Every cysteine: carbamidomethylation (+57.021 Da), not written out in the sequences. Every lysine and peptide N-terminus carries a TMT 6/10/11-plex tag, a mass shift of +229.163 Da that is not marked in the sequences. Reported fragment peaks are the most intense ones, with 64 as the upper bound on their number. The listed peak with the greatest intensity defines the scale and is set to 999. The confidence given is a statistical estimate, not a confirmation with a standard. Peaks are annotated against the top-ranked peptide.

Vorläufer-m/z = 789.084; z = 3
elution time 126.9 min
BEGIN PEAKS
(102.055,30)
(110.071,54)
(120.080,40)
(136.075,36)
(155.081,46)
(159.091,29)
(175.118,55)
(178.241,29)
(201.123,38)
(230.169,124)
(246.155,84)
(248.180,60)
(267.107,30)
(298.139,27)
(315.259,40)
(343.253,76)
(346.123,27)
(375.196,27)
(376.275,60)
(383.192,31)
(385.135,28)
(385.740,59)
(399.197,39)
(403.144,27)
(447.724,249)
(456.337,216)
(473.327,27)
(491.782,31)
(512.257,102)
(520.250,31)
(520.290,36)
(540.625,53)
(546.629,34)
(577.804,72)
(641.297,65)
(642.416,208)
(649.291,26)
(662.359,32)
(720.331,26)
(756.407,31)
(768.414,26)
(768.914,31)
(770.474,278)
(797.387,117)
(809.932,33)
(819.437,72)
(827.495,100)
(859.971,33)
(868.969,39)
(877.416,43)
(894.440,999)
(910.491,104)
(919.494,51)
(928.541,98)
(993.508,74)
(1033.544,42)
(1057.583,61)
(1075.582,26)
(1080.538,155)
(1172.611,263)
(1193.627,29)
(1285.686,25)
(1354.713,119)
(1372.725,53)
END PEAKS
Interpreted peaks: 102.055 [immonium E] | 110.071 [immonium H] | 155.081 [internal PG] | 159.091 [immonium W] | 175.118 [y1] | 201.123 [internal LS] | 230.169 [tag ion] | 246.155 [y2] | 267.107 [internal EH] | 315.259 [a1] | 343.253 [b1] | 346.123 [internal TED] | 375.196 [y3] | 383.192 [internal PGVE] | 399.197 [y7++] | 403.144 [internal GTED] | 447.724 [y8++] | 456.337 [b2] | 512.257 [y4] | 520.250 [internal PGVEH] | 641.297 [y5] | 642.416 [b3] | 649.291 [internal PGVEHE] | 770.474 [b4] | 797.387 [y7] | 827.495 [b5] | 877.416 [y8-NH3] | 894.440 [y8] | 928.541 [b6] | 993.508 [y9] | 1057.583 [b7] | 1080.538 [y10] | 1172.611 [b8] | 1193.627 [y11] | 1285.686 [b9] | 1354.713 [b10-H2O] | 1372.725 [b10]
Interpretation: ILWQGTEDLSVPGVEHEAR
Est. probability: 0.99
Chemical formula: C102[13C]4H166N27[15N]O33; Theoretical neutral mass: 2364.2277 Da; Backbone bonds with an ion: 17 of 18; Observed mass: 2364.230 Da

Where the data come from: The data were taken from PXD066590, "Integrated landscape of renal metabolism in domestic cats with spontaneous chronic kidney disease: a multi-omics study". In terms of species, the sample is from Felis catus. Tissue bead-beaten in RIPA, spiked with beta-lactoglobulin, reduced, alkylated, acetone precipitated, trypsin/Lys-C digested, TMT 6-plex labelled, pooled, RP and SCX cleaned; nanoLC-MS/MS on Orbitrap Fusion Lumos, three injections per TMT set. The protein sample was treated with trypsin for digestion. The measurements were made on Orbitrap Fusion Lumos.